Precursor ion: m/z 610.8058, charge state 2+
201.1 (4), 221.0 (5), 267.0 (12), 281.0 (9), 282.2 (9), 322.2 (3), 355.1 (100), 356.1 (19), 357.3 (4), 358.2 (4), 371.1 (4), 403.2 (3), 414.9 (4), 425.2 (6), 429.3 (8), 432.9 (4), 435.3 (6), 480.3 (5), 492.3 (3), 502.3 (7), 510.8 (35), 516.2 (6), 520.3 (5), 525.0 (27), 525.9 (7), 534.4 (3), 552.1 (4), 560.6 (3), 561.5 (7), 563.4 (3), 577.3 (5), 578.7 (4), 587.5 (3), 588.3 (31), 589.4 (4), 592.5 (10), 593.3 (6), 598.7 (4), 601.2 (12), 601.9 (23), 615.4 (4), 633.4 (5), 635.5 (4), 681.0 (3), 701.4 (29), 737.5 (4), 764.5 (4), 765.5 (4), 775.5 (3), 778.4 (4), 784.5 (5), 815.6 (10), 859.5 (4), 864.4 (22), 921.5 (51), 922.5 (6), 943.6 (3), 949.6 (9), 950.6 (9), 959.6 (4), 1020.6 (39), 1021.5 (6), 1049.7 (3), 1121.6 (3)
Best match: VTVGYIYM[Oxidation]MK, likely; else VTVGYIYMM[Oxidation]K, long shot
Neutral mass: 1219.597 Da
Assigned peaks, assuming the first: b2 201.1, b4 357.3, y3 425.2, y6^2 432.9, a5 492.3, b5-H2O 502.3, y8^2 510.8, b5 520.3, y9^2 561.5, y4 588.3, y4 M+1 589.4, precursor-H2O^2 601.9, b6-H2O 615.4, b6 633.4, y5 701.4, b7-H2O 778.4, y6 864.4, y7 921.5, y7 M+1 922.5, b8 943.6, y8 1020.6, y8 M+1 1021.5, y9 1121.6

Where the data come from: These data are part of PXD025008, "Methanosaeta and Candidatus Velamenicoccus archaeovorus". Conditions of this sample: run type: fraction series; organism: Methanosaeta and Candidatus Velamenicoccus archaeovorus (enrichment culture); material: cells; medium: methanogenic medium with limonene as carbon source; fraction: gel slice 02. Digestion enzyme: trypsin. Precursors were fragmented using CID; instrument: LTQ Orbitrap Velos. MS2 resolution: low (0.5 m/z tolerance).